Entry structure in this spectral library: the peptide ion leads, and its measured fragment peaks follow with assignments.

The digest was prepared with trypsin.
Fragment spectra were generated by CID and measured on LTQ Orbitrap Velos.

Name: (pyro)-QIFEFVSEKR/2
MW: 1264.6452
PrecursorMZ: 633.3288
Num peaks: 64
277.118 46 int(FE)
303.213 56 y2
304.161 7
342.202 6
372.191 23 b3
383.216 17 y6²⁺
424.186 18 int(FEF)
432.255 10 y3
438.732 13 y7-H2O²⁺
447.737 13 y7²⁺
467.224 36
501.233 51 b4
519.288 100 y4
519.754 7
521.270 40 y8²⁺
527.291 6
533.272 7
541.312 7
569.235 14
580.308 37
615.080 10
615.322 21
616.823 12
618.357 60 y5
619.014 12
621.070 7
621.330 11
622.068 8
623.814 48
648.302 48 b5
652.392 6
652.894 8
668.303 23
679.378 17
710.385 6
719.362 6
727.433 15
747.368 32 b6
750.416 13
755.387 6
755.716 5
761.391 14
761.725 14
762.060 6
764.073 8
765.425 66 y6
767.054 7
771.109 5
771.434 6
781.387 17
790.423 7
799.400 5
826.509 9
830.454 8
830.960 28
834.404 6 b7
849.923 8
862.449 8
862.940 9
865.399 9
879.461 7
894.467 15 y7
923.471 7
1065.532 11
Reliability: confident

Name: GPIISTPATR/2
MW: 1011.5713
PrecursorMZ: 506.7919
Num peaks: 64
155.081 4 b2
175.119 14 y1
185.164 6
213.159 5
219.113 4
240.170 7 a3
260.197 9
268.165 20 b3
271.176 7
283.143 3
294.181 3
311.139 5
336.228 5
353.254 35 a4
359.240 4
381.249 47 b4
392.245 13
400.733 5
407.231 3
413.166 6
421.206 5
429.755 4 y8²⁺
440.286 6 a5
441.750 6
444.256 35 y4
451.721 7
462.291 16
468.281 21 b5
469.575 7
469.911 3
472.261 4
480.272 3
487.260 3
488.301 6
488.782 56
490.293 7
490.761 3
492.593 3
492.927 3
495.235 9
496.254 8
498.338 3
545.302 32 y5
551.320 5 b6-H2O
569.328 14 b6
573.336 7
596.315 6
632.335 100 y6
634.829 3
651.835 33
654.342 4
654.830 6
663.350 18
694.284 3
698.383 6
701.398 3
745.419 45 y7
747.444 3
748.367 10
766.398 4
800.465 5
805.379 3
825.326 4
858.504 5 y8
Reliability: confident

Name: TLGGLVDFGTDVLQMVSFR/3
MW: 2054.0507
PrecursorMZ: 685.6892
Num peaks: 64
322.187 30 y2
341.018 22
346.208 15
355.070 19
409.219 93 y3
410.216 16
429.088 100
459.294 11
464.738 15
481.286 10
489.241 21
500.254 13
504.242 10
508.288 57 y4
541.334 10 b6
552.324 9
556.800 22
588.300 21
598.829 12
613.343 36
639.328 39 y5
641.113 8
642.357 18
644.843 43
649.352 27
659.371 12
669.886 23
699.877 45
708.869 29
720.912 9
737.377 8
756.419 57
767.384 38 y6
774.391 68
776.950 12
781.401 12
795.901 9
799.428 16
803.431 10 b8
807.407 9 y14²⁺
807.894 12
812.962 41
815.331 10
817.740 8
823.924 84
833.494 9
833.995 10
855.975 19
856.470 26
858.438 9
864.944 9
865.424 9
867.440 38
869.503 16
880.468 17 y7
891.485 9
898.014 17
898.528 13
905.027 21
920.967 29 y17²⁺
931.971 9
940.541 13
1076.523 9 b11
1175.592 22 b12
Reliability: confident

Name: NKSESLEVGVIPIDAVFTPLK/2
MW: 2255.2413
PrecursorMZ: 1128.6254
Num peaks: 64
357.249 3 y3
458.294 2 y4
605.368 4 y5
641.319 2 b6-H2O
659.334 8 b6
704.427 2 y6
726.397 3
770.368 3 b7-H2O
773.403 2
775.471 18 y7
783.389 3
788.377 12 b7
830.420 2
852.410 2
859.440 2
869.433 7 b8-H2O
887.445 44 b8
890.496 4 y8
917.452 3
926.454 2 b9-H2O
944.467 9 b9
1025.045 2
1025.535 6
1026.519 5 b10-NH3
1043.537 43 b10
1046.567 2 b20-H2O²⁺
1071.631 2
1082.630 2 y10-H2O
1100.634 100 y10
1109.570 3
1110.625 2
1111.123 5
1112.146 2
1138.605 3 b11-H2O
1139.603 5 b11-NH3
1156.621 55 b11
1213.719 52 y11
1216.710 3
1312.789 12 y12
1326.662 2
1327.665 9
1366.735 2
1367.742 2
1369.805 74 y13
1385.670 2
1413.689 4
1415.168 3
1468.873 29 y14
1470.583 2
1470.910 9
1481.783 11 b14
1579.878 2
1597.915 14 y15
1610.639 2
1651.869 4
1652.902 2
1653.862 2
1710.953 2
1712.021 4
1798.054 4
1798.996 5
1800.849 2
1899.986 6 b18
1928.085 2
Reliability: confident

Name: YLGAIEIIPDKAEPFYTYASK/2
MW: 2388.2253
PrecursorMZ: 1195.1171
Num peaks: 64
405.211 2 b4
473.274 2
484.276 2
490.299 2 a5
516.247 2
518.296 3 b5
534.253 2
552.337 2
569.291 4 y5
586.362 2
597.359 4
602.316 3
619.345 2 a6
629.327 5 b6-H2O
631.386 2
632.375 2
647.338 14 b6
710.443 2
715.401 5
732.434 4
742.410 5 b7-H2O
758.865 1 y13²⁺
760.422 28 b7
828.492 2
845.511 3 a8
855.500 3 b8-H2O
873.507 16 b8
875.503 1
887.003 2
936.472 3 y16²⁺
948.438 3
976.475 22 y8
993.014 2 y17²⁺
993.515 3 y17²⁺+i
1029.042 2
1049.491 3
1057.045 7 y19²⁺
1085.587 2 b10
1105.519 5 y9
1176.556 8 y10
1178.088 2
1212.547 3
1283.585 4
1284.526 2
1284.779 2
1285.749 2
1304.649 10 y11
1370.620 3
1388.630 1
1413.758 17 b13
1419.673 2 y12
1498.713 7 y13-H2O
1516.726 100 y13
1611.814 2 y14-H2O
1612.795 2 y14-NH3
1629.809 21 y14
1657.860 2
1658.889 2
1742.899 6 y15
1744.886 3
1820.935 3 b16
1871.945 4 y16
1921.956 1
1922.991 1
Reliability: confident